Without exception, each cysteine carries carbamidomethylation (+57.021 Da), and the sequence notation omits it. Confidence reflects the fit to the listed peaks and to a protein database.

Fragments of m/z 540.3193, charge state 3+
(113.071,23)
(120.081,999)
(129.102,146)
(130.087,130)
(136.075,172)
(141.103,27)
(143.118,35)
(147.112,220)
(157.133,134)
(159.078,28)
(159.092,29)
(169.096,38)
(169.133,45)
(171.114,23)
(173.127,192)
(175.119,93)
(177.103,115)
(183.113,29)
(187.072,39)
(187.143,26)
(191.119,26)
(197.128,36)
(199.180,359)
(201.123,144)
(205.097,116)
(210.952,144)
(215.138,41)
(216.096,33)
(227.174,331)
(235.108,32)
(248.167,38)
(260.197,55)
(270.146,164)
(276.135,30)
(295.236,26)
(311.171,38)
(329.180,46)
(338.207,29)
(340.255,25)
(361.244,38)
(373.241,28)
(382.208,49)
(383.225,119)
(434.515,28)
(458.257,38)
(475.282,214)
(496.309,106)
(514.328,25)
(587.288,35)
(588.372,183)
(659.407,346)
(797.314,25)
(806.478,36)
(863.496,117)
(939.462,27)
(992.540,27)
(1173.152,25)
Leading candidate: ILLSSLEGFAINTIK
Chance of being right: 0.99
PTMs: none; Calculated mass: 1617.9342 Da; Matched intensity: 75%; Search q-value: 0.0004; Observed mass: 1617.936 Da; Residues the ladder does not order: none
Explained peaks: Imm-F (120.081), y1-H2O (129.102), y1-NH3 (130.087), y1 (147.112), internal-EG-CO (159.078), internal-LS-CO (173.127), internal-GF-CO (177.103), internal-LS-H2O (183.113), internal-EG (187.072), internal-TI-CO (187.143), internal-TI-H2O (197.128), a2 (199.180), internal-LS (201.123), internal-GF (205.097), internal-TI (215.138), internal-NT (216.096), b2 (227.174), y2 (260.197), internal-GFA (276.135), internal-INT-H2O (311.171), internal-INT (329.180), b3 (340.255), y3 (361.244), y4-NH3 (458.257), y4 (475.282), b5-H2O (496.309), b5 (514.328), y5 (588.372), y6 (659.407), y7 (806.478), y8 (863.496), y9 (992.540)

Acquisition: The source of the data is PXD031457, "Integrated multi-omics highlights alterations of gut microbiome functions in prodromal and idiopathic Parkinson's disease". Recorded for this sample: organism: human gut metagenome; material: feces. Digestion enzyme: trypsin. The instrument was Q Exactive HF.